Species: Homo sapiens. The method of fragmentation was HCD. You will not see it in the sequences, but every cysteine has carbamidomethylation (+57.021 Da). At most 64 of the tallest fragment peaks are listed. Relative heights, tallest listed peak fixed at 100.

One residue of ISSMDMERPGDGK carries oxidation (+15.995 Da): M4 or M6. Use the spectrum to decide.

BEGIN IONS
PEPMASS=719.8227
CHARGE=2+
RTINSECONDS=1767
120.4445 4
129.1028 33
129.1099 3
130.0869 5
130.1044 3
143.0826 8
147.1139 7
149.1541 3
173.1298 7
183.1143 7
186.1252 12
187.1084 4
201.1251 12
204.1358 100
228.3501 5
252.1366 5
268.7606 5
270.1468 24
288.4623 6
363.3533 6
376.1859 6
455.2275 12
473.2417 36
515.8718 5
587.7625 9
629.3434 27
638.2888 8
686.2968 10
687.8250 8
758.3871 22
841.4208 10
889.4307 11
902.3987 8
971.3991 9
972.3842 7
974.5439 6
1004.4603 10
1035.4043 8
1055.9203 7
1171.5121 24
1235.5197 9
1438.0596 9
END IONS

For y8 at 889.4307 and y9 at 1004.4603, M4 gives a match and placement on M6 gives none. The modification resides on M4; written in full, ISSM[Oxidation]DMERPGDGK.

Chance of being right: 0.99
Explained peaks:
y1 147.1139
y2 204.1358
y4 376.1859
y5 473.2417
y6 629.3434
y7 758.3871
y8 889.4307
y9 1004.4603
b2 201.1251
b11 1235.5197
y1-H2O 129.1028
y1-NH3 130.0869
y2-H2O 186.1252
y2-NH3 187.1084
y5-H2O 455.2275
b2-H2O 183.1143
b3-H2O 270.1468
b11-CH4SO 1171.5121
a2 173.1298
precursor-CH4SO++ 687.8250
y1-H2O iso1 130.1044